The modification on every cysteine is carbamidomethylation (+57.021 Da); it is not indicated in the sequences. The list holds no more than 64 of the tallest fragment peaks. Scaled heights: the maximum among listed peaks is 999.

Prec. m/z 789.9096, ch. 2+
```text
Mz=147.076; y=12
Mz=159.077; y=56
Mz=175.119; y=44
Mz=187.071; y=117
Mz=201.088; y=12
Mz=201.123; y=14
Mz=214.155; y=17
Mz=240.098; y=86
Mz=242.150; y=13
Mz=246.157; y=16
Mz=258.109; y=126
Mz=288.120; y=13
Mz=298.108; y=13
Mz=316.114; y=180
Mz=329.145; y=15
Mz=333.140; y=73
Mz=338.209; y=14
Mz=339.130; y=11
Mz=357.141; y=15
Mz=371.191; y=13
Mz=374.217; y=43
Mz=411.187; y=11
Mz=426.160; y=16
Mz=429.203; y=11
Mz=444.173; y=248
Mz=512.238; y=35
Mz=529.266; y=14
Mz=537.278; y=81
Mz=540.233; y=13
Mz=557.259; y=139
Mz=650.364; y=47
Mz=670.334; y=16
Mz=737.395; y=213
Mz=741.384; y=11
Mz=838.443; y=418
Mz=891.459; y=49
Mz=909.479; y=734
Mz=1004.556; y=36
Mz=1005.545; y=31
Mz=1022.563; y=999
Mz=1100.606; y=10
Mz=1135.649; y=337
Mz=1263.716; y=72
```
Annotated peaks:
mz,ion
175.12,y1
246.16,y2
374.22,y3
537.28,y4
650.36,y5
737.40,y6
838.44,y7
909.48,y8
1022.56,y9
1135.65,y10
1263.72,y11
187.07,b2
316.11,b3
444.17,b4
557.26,b5
670.33,b6
741.38,b7
891.46,y8-H2O
1004.56,y9-H2O
1005.55,y9-NH3
298.11,b3-H2O
426.16,b4-H2O
540.23,b5-NH3
159.08,a2
288.12,a3
529.27,a5
201.09,int AE
201.12,int SL
214.16,int QI-CO
240.10,int EQ-H2O
242.15,int QI
258.11,int EQ
329.15,int AEQ
371.19,int EQI
Likeliest peptide: DAEQILATSLYQAR
Assignment confidence: 99%
Not ruled out: none
Elemental formula: C68H111N19O24; Monoisotopic mass: 1577.8049 Da; Share of listed intensity explained: 96%; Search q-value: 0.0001; Observed mass: 1577.805 Da

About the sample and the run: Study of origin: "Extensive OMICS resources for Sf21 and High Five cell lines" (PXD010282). The study covers Spodoptera frugiperda and Trichoplusia ni. Recorded for this sample: strain: High Five; material: cells; extract: tryptic peptides, high pH reversed-phase prefractionated; method: MaxQuant Andromeda peak list, HCD FTMS. The digesting enzyme was trypsin. Peaks come from MaxQuant's processed lists, in which most multiply charged fragments are given as 1+.